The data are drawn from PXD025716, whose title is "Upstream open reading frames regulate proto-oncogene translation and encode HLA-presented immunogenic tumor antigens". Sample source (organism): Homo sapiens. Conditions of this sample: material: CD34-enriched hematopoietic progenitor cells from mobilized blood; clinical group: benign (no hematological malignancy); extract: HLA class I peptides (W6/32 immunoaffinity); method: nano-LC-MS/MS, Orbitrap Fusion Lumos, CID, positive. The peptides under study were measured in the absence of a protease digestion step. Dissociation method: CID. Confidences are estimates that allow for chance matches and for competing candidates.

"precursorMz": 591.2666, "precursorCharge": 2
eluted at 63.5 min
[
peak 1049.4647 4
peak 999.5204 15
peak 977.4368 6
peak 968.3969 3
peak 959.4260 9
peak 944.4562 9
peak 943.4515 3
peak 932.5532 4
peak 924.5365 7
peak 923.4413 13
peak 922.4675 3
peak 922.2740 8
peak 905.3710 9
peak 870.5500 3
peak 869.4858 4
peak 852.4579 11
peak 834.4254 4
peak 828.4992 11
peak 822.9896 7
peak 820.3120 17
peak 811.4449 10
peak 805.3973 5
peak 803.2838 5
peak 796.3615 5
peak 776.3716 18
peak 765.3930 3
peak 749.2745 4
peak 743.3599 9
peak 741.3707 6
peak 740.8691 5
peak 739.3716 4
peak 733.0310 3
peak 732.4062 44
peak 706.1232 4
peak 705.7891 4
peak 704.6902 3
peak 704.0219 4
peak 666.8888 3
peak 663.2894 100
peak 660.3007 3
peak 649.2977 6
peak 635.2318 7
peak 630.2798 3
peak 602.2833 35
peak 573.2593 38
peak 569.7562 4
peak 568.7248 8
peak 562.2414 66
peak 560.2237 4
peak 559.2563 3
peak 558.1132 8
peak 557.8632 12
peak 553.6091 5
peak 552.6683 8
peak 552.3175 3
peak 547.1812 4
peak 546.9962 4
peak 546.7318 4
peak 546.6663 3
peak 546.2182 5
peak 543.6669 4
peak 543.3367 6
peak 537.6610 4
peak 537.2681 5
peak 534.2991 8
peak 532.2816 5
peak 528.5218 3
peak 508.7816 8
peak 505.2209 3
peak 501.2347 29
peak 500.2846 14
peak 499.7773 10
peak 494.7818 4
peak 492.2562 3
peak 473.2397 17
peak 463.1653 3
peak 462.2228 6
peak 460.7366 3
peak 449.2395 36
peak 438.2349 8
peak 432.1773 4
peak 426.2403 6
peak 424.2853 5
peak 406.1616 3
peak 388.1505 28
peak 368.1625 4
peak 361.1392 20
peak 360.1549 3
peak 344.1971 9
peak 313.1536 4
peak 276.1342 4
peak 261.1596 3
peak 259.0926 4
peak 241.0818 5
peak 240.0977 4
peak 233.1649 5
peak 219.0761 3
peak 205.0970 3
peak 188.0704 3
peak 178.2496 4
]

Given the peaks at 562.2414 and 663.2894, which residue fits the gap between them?
That is a gap of 101.0480, so it matches threonine (T) (residue mass 101.0477).

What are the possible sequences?
EEFLTGHYW [0.99]

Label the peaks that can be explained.
205.10 y1; 368.16 y2; 505.22 y3; 562.24 y4; 663.29 y5; 776.37 y6; 923.44 y7; 462.22 y7^2; 259.09 b2; 406.16 b3; 977.44 b8; 241.08 b2-18; 388.15 b3-18; 501.23 b4-18; 602.28 b5-18; 796.36 b7-18; 959.43 b8-18

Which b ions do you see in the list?
b2, b3 and b8.

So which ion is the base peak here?
The peak at m/z 663.2894 comes from y5, that is, the last 5 residues (TGHYW), charge 1+.

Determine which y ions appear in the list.
y1, y2, y3, y4, y5, y6 and y7.